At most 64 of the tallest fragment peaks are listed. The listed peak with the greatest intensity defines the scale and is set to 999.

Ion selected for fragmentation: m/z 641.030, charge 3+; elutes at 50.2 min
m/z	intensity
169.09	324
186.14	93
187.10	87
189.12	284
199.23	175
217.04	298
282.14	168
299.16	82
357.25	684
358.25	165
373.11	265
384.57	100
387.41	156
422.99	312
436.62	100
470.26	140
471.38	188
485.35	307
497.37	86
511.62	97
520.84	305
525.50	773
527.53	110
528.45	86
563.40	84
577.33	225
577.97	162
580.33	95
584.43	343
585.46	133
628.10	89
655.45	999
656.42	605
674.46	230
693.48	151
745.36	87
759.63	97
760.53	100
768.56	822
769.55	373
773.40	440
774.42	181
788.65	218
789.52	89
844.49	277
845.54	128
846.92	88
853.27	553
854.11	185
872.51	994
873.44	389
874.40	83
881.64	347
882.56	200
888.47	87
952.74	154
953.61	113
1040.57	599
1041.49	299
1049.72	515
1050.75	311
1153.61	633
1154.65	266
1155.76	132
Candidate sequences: {"SEEGDRVVPALIANIPIK": 0.99}
Modifications: none
Calculated mass: 1920.0680 Da
Order taken from the database: S1-E2, G4-R6, P16-K18
Interpreted peaks:
169.09	324	?
186.14	93	?
187.10	87	?
189.12	284	a2
199.23	175	?
217.04	298	b2
282.14	168	?
299.16	82	?
357.25	684	y3
358.25	165	y3 isotope
373.11	265	?
384.57	100	?
387.41	156	b7++
422.99	312	?
436.62	100	?
470.26	140	y4
471.38	188	?
485.35	307	b9++
497.37	86	?
511.62	97	?
520.84	305	b10++
525.50	773	y10++
527.53	110	?
528.45	86	?
563.40	84	?
577.33	225	b11++
577.97	162	?
580.33	95	?
584.43	343	y5
585.46	133	y5 isotope
628.10	89	?
655.45	999	y6
656.42	605	?
674.46	230	b6
693.48	151	?
745.36	87	a7
759.63	97	?
760.53	100	?
768.56	822	y7
769.55	373	y7 isotope
773.40	440	b7
774.42	181	b7 isotope
788.65	218	y15++
789.52	89	?
844.49	277	?
845.54	128	?
846.92	88	?
853.27	553	y16++
854.11	185	?
872.51	994	b8
873.44	389	b8 isotope
874.40	83	?
881.64	347	y8
882.56	200	y8 isotope
888.47	87	?
952.74	154	y9
953.61	113	y9 isotope
1040.57	599	b10
1041.49	299	b10 isotope
1049.72	515	y10
1050.75	311	y10 isotope
1153.61	633	b11
1154.65	266	b11 isotope
1155.76	132	?

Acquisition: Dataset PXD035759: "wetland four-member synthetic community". Sample conditions: organism: Ruminiclostridium cellulolyticum + Desulfovibrio vulgaris + Methanospirillum hungatei + Methanosaeta concilii; strain: H10 + Hildenborough + JF-1 + GP6; material: cells (quad-culture cell pellet); medium: modified VM medium with 10 g/L cellulose. enzyme=trypsin. How were the spectra acquired? On LTQ Orbitrap Elite, using HCD. Expect fragment mass errors of up to 0.5 m/z.